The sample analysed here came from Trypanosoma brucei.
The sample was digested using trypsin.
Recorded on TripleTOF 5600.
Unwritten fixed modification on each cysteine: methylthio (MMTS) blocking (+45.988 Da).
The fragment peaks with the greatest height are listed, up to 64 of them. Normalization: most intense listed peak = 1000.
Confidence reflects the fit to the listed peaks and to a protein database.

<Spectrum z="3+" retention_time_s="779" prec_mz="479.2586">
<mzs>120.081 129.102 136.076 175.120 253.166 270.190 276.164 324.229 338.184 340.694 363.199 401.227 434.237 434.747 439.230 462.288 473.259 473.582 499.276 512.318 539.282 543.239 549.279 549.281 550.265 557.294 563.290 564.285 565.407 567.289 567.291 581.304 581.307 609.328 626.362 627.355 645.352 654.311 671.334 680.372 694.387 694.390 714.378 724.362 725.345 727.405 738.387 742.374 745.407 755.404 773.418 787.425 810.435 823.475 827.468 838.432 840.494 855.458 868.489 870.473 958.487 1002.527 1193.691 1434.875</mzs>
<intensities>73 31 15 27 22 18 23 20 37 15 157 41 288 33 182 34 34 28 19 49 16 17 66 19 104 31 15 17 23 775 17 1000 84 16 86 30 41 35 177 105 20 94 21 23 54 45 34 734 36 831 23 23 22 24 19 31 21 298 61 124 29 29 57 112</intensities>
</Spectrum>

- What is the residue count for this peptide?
  13 residues long.

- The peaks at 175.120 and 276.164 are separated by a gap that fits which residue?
  Taking the difference yields 101.044, in agreement with threonine (T), residue mass 101.048.

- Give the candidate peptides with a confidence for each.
  KALEDNAIFASTR (prob. 90%)

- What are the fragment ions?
  120.081: immonium F | 175.120: y(1) | 276.164: y(2) | 363.199: y(3) | 434.237: y(4) | 473.259: precursor-H2O+++ | 473.582: precursor-NH3+++ | 539.282: b(5)-H2O | 557.294: b(5) | 563.290: y(5)-H2O | 581.304: y(5) | 654.311: b(6)-NH3 | 671.334: b(6) | 694.390: y(6) | 714.378: a(7) | 724.362: b(7)-H2O | 725.345: b(7)-NH3 | 742.374: b(7) | 827.468: a(8) | 838.432: b(8)-NH3 | 855.458: b(8) | 1002.527: b(9)

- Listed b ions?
  b5, b6, b7, b8 and b9.

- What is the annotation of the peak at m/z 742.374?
  What appears at m/z 742.374 is b(7), namely the first 7 residues (KALEDNA), charge 1+.

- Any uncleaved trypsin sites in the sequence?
  It contains 1, located after K1.